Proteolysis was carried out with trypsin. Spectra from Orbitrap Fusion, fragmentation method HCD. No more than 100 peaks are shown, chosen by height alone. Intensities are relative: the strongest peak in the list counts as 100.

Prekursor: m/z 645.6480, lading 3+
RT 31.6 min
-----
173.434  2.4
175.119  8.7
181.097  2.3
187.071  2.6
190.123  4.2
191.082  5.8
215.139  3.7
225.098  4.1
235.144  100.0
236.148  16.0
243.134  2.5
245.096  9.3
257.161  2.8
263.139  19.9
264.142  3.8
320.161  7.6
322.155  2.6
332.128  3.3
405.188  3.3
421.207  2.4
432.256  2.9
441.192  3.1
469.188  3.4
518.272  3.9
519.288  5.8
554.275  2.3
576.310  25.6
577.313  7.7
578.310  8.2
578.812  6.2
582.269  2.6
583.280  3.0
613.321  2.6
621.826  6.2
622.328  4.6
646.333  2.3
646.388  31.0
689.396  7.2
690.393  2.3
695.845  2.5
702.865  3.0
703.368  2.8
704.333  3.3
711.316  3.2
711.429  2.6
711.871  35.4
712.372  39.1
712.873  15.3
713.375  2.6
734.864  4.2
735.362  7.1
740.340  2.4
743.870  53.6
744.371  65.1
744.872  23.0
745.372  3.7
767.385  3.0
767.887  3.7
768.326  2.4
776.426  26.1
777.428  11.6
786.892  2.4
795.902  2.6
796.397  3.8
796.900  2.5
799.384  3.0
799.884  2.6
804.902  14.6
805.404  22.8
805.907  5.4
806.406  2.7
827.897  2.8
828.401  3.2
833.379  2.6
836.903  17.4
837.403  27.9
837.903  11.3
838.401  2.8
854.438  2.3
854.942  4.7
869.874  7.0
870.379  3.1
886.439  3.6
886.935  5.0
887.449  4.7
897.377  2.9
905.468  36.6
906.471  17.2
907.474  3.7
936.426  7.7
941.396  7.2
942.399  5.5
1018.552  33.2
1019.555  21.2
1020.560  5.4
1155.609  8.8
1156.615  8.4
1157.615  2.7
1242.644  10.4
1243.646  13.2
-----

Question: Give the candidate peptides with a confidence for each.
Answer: YVGEPM[+15.9949]SHLESIGSSAVR [99%]

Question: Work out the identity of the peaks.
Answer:
y1+ 175.12
GE internal 187.07
LE-CO internal 215.14
SH internal 225.10
a2+ 235.14
a2+ iso1 236.15
LE internal 243.13
PM[+15.9949] internal 245.10
y2-NH3+ 257.16
b2+ 263.14
b2+ iso1 264.14
b3+ 320.16
PM[+15.9949]S internal 332.13
y4+ 432.26
PM[+15.9949]SH internal 469.19
y5+ 519.29
y6+ 576.31
y6+ iso1 577.31
y11++ 578.31
y11++ iso1 578.81
PM[+15.9949]SHL internal 582.27
y12++ 621.83
y12++ iso1 622.33
y7+ 689.40
y7+ iso1 690.39
PM[+15.9949]SHLE internal 711.32
y14-CH4SO++ 711.87
y14-CH4SO++ iso1 712.37
y14-CH4SO++ iso2 712.87
y14-CH4SO++ iso3 713.38
y14-H2O++ 734.86
y14-NH3++ 735.36
y14++ 743.87
y14++ iso1 744.37
y14++ iso2 744.87
y14++ iso3 745.37
y8+ 776.43
y8+ iso1 777.43
y15-H2O++ 799.38
y15-H2O++ iso1 799.88
y16-CH4SO++ 804.90
y16-CH4SO++ iso1 805.40
y16-CH4SO++ iso2 805.91
y16-CH4SO++ iso3 806.41
y16-H2O++ 827.90
y16-H2O++ iso1 828.40
y16++ 836.90
y16++ iso1 837.40
y16++ iso2 837.90
y16++ iso3 838.40
y17-CH4SO++ 854.44
y17-CH4SO++ iso1 854.94
y17++ 886.44
y17++ iso1 886.94
y9+ 905.47
y9+ iso1 906.47
y9+ iso2 907.47
y10+ 1018.55
y10+ iso1 1019.56
y10+ iso2 1020.56
y11+ 1155.61
y11+ iso1 1156.62
y11+ iso2 1157.62
y12+ 1242.64
y12+ iso1 1243.65

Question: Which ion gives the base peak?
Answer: The m/z 235.144 peak is a2+, meaning the first 2 residues (YV), charge 1+, minus CO.

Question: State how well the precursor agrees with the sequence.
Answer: The expected m/z is 645.6474, making the error +0.9 ppm.